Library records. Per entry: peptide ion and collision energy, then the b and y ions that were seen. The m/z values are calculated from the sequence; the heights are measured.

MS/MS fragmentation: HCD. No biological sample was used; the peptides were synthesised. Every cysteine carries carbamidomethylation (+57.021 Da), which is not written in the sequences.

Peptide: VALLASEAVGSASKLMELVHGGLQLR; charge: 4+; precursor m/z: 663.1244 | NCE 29
171.113: 43 [b2]
175.119: 2 [y1]
284.197: 45 [b3]
288.203: 1 [y2]
390.727: 15 [y7^2+]
397.281: 9 [b4]
416.262: 1 [y3]
440.262: 3 [y8^2+]
468.318: 4 [b5]
496.804: 3 [y9^2+]
527.636: 1 [y14^3+]
529.346: 1 [y4]
551.315: 1 [y15^3+]
555.350: 1 [b6]
561.325: 1 [y10^2+]
580.326: 1 [y16^3+]
586.367: 2 [y5]
599.333: 6 [y17^3+]
626.845: 2 [y11^2+]
632.356: 6 [y18^3+]
643.389: 12 [y6]
656.035: 13 [y19^3+]
683.387: 3 [y12^2+]
684.393: 2 [b7]
699.049: 9 [y20^3+]
728.060: 49 [y21^3+]
747.435: 2 [y13^2+]
751.739: 100 [y22^3+]
755.430: 1 [b8]
780.448: 11 [y7]
789.434: 51 [y23^3+]
790.951: 3 [y14^2+]
826.469: 4 [y15^2+]
827.128: 31 [y24^3+]
850.807: 12 [y25^3+]
869.985: 4 [y16^2+]
879.516: 2 [y8]
898.496: 24 [y17^2+]
948.030: 8 [y18^2+]
983.549: 5 [y19^2+]
992.600: 1 [y9]
1048.070: 2 [y20^2+]
1091.586: 3 [y21^2+]
1121.643: 1 [y10]
1127.105: 3 [y22^2+]
1252.683: 1 [y11]

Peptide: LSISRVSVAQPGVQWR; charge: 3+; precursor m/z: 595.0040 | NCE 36
175.119: 9 [y1]
201.123: 13 [b2]
361.198: 7 [y2]
371.703: 18 [y6^2+]
489.257: 6 [y3]
557.341: 3 [b5]
588.325: 5 [y4]
645.347: 24 [y5]
735.402: 3 [y13^2+]
742.399: 100 [y6]
791.944: 9 [y14^2+]
835.460: 11 [y15^2+]
842.509: 14 [b8]
870.458: 5 [y7]
913.547: 24 [b9]
1041.605: 9 [b10]

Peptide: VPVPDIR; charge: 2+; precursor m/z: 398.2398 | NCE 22
175.119: 1 [y1]
197.128: 50 [b2]
250.645: 4 [y4^2+]
288.203: 46 [y2]
296.197: 15 [b3]
300.179: 6 [y5^2+]
348.706: 100 [y6^2+]
403.230: 1 [y3]
500.283: 91 [y4]
508.277: 12 [b5]
599.351: 28 [y5]
696.404: 28 [y6]